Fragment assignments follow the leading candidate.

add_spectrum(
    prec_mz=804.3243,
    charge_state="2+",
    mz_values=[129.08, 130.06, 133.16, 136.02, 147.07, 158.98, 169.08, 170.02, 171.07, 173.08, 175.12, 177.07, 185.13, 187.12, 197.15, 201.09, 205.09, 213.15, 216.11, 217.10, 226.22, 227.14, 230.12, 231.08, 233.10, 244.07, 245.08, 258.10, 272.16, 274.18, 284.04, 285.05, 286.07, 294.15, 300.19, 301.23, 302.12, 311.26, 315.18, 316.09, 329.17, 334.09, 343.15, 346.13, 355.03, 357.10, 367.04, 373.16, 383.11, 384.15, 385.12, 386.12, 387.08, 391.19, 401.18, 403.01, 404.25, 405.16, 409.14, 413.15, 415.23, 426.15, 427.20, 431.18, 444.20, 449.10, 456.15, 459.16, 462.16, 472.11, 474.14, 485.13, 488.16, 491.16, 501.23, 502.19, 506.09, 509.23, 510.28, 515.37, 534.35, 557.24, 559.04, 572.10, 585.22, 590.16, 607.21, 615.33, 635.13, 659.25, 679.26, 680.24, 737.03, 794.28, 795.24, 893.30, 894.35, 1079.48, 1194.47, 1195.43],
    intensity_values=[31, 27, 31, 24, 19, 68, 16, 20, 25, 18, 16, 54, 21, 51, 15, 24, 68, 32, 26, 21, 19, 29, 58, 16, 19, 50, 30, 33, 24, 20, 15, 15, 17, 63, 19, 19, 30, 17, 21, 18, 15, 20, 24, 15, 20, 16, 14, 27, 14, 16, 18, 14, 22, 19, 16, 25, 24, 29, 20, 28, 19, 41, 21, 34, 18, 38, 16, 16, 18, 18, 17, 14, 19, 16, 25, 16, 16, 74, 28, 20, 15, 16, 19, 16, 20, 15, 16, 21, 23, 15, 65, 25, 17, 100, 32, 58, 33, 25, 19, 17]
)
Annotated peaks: y7 (794.28); y4 (509.23); imm. W (158.98); y6 (679.26); y2 (294.15); y8 (893.30); b2-H3PO4 (187.12); b4-H3PO4 (431.18); y8 isotope (894.35); y1-H2O (129.08); y3-NH3 (405.16); y4 isotope (510.28); y6 isotope (680.24); y9 (1079.48); y10 (1194.47); y1 (147.07); y10 isotope (1195.43); y4-H2O (491.16); b2 (285.05)
Best candidate: T[Phospho]CEDWVDGISQFK
Match confidence: secure
Close rivals: n/a
Calculated mass: 1606.6375 Da; Mass error: -2.1 ppm; Explained intensity: 30%; Backbone bonds with an ion: 9 of 12; From protein: Serine hydrolase BPHL (Bphl, Q8R164); Taxon: Mus musculus; Observed mass: 1606.634 Da; Residues the ladder does not order: T1-C2, G8-I9, S10-Q11

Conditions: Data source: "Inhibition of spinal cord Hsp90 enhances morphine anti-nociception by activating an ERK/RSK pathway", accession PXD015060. Sample from Mus musculus. Experimental condition: material: spinal cord lysate; extract: SDS-PAGE gel slice, in-gel trypsin digest. The data come from Orbitrap Fusion Lumos. Fragment tolerance: 0.5 m/z.